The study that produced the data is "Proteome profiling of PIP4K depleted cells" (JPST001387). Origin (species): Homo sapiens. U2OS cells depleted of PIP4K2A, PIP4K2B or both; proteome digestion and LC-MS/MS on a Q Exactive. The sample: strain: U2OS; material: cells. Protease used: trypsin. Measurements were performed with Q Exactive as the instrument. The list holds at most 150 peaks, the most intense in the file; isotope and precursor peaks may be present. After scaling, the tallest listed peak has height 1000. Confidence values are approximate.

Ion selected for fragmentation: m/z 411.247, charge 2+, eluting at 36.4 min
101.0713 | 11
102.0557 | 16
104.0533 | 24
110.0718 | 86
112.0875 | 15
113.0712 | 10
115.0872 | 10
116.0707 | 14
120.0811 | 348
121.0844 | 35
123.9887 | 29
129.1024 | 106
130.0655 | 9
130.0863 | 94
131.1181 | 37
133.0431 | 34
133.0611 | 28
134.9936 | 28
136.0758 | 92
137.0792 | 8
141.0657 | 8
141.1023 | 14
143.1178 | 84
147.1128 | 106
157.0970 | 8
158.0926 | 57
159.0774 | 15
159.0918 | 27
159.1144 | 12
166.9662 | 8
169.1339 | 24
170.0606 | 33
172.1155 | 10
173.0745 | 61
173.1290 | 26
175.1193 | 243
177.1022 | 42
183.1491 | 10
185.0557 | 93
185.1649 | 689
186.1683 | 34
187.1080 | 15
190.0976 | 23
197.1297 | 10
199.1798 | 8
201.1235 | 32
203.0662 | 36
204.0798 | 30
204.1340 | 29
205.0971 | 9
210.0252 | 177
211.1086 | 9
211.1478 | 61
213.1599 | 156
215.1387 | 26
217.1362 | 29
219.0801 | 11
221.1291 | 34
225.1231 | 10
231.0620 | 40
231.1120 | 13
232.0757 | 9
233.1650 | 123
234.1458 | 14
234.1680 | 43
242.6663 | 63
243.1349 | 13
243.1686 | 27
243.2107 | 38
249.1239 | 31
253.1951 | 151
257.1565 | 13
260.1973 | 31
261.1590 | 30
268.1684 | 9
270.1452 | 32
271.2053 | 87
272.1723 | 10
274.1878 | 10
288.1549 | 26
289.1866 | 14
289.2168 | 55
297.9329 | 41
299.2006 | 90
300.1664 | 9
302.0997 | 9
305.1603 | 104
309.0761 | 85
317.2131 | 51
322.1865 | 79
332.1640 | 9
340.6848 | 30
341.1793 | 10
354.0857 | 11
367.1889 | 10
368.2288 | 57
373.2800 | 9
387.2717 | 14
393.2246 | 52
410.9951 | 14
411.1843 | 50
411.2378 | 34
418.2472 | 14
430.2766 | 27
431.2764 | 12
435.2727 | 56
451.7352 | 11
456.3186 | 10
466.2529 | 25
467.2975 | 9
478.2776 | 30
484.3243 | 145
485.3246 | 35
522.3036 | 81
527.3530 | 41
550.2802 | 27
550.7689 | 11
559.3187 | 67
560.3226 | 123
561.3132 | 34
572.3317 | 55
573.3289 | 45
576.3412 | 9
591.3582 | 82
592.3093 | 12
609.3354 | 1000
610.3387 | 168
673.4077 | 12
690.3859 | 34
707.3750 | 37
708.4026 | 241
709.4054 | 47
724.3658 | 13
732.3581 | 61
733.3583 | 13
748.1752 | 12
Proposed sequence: IVSSIFR (firm)
PTMs: none
Molecular formula: C38H64N10O10
Calculated monoisotopic mass: 820.4807 Da
Explained intensity: 49%
Bonds covered: 6 of 6
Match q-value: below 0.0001
Protein's organism: Homo sapiens
Order taken from the database: none
Explained peaks: 609.3354 -> y5 | 185.1649 -> a2 | 120.0811 -> imm(F) | 175.1193 -> y1 | 708.4026 -> y6 | 610.3387 -> y5 13C | 213.1599 -> b2 | 233.1650 -> IF-CO internal | 305.1603 -> y2-NH3 | 522.3036 -> y4 | 322.1865 -> y2 | 158.0926 -> y1-NH3 | 435.2727 -> y3 | 709.4054 -> y6 13C | 234.1680 -> IF-CO internal 13C | 121.0844 -> imm(F) 13C | 186.1683 -> a2 13C | 690.3859 -> y6-H2O | 201.1235 -> SI internal | 270.1452 -> SSI-H2O internal | 261.1590 -> IF internal | 288.1549 -> SSI internal | 173.1290 -> SI-CO internal | 187.1080 -> VS internal | 112.0875 -> imm(R-NH3) | 418.2472 -> y3-NH3 | 159.1144 -> VS-CO internal | 592.3093 -> y5-NH3